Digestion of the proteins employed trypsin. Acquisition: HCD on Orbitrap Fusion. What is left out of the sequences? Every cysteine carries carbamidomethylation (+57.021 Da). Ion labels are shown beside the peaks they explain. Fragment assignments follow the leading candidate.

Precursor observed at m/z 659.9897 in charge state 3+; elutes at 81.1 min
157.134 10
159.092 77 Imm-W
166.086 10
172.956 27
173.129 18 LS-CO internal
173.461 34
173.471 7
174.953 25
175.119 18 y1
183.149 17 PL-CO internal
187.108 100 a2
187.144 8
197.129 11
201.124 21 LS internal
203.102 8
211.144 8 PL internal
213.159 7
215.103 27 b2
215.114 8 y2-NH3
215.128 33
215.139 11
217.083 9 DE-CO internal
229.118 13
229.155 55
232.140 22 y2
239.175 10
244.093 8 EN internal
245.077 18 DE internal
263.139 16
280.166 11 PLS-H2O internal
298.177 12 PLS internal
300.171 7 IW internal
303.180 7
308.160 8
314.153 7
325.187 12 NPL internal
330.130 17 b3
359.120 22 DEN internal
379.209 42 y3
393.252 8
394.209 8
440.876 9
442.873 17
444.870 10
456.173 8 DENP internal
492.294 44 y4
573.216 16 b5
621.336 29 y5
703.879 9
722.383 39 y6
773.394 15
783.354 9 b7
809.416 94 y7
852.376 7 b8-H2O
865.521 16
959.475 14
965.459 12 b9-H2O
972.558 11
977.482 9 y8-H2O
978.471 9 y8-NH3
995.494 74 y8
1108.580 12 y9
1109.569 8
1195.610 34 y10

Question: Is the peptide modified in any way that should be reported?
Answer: No.

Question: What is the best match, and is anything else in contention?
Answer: DVDENPLSIWSTEIFGR
Confidence: 0.99

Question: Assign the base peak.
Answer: The signal at m/z 187.108 corresponds to a2, namely the first 2 residues (DV), charge 1+, minus CO.

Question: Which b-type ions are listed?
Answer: b2, b3, b5 and b7.

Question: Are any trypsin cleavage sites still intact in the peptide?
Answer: No, none.